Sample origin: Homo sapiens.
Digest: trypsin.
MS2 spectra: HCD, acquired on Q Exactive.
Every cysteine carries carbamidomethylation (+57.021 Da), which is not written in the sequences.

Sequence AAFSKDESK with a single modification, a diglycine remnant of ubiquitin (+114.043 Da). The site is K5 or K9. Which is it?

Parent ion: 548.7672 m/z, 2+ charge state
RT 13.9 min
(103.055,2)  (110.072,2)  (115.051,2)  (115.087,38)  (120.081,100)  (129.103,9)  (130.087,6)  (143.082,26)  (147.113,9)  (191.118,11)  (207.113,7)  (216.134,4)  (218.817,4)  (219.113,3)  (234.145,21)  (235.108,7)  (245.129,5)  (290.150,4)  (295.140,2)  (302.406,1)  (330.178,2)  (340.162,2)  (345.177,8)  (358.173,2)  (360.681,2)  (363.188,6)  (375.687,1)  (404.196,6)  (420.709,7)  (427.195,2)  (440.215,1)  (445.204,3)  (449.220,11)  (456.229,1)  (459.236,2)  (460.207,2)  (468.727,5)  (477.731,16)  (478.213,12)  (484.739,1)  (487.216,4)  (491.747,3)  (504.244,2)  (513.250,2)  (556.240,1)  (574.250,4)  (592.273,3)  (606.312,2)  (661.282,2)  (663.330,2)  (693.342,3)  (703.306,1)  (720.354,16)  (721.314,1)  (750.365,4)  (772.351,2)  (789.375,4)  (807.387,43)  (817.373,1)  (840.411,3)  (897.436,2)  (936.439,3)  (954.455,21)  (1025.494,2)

The evidence from y1+ at 147.113, y2+ at 234.145 and y4+ at 478.213 fits K5 and not K9. site: K5 | peptide: AAFSK(gg)DESK.

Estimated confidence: secure, 99%
Assignments: 115.087 -> a2+, 120.081 -> imm(F), 129.103 -> y1-H2O+, 130.087 -> y1-NH3+, 143.082 -> b2+, 147.113 -> y1+, 191.118 -> int AF-CO, 207.113 -> int FS-CO, 216.134 -> y2-H2O+, 219.113 -> int AF, 234.145 -> y2+, 235.108 -> int FS, 290.150 -> b3+, 330.178 -> int SK(gg), 345.177 -> y3-H2O+, 358.173 -> int K(gg)D, 360.681 -> y5++, 363.188 -> y3+, 404.196 -> y6++, 427.195 -> int SK(gg)D-H2O, 445.204 -> int SK(gg)D, 460.207 -> y4-H2O+, 468.727 -> y7-H2O++, 477.731 -> y7++, 478.213 -> y4+, 487.216 -> int K(gg)DE, 504.244 -> y8-H2O++, 513.250 -> y8++, 574.250 -> int SK(gg)DE, 592.273 -> int FSK(gg)D, 720.354 -> y5+, 789.375 -> y6-H2O+, 807.387 -> y6+, 936.439 -> y7-H2O+, 954.455 -> y7+, 1025.494 -> y8+